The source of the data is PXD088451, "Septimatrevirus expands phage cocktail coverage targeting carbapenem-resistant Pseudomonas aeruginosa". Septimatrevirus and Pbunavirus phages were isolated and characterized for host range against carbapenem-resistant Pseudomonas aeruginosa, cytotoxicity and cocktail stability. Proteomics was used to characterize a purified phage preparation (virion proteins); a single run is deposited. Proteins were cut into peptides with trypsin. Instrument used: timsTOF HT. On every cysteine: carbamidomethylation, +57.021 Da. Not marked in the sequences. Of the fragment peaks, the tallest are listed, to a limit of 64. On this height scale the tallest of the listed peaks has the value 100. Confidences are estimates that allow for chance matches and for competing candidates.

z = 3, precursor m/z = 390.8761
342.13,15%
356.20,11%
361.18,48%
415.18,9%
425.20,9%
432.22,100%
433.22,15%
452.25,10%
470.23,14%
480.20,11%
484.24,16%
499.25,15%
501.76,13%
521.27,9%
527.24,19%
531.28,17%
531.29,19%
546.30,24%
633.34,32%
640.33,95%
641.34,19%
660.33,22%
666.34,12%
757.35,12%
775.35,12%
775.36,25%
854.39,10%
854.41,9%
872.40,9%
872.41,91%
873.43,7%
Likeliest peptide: LGKPDEVAEGR
ID confidence: 99%
Cleavages seen: 6 of 10; Precursor neutral mass: 1169.606 Da; Residues the ladder does not order: L1-K3, E9-R11
Assignments:
int. PDE: 342.13
y(3): 361.18
y(4): 432.22
int. KPDE: 470.23
y(5): 531.29
b(6): 640.33
y(6): 660.33
y(7)-H2O: 757.35
y(7): 775.36
y(8)-H2O: 854.41
y(8): 872.41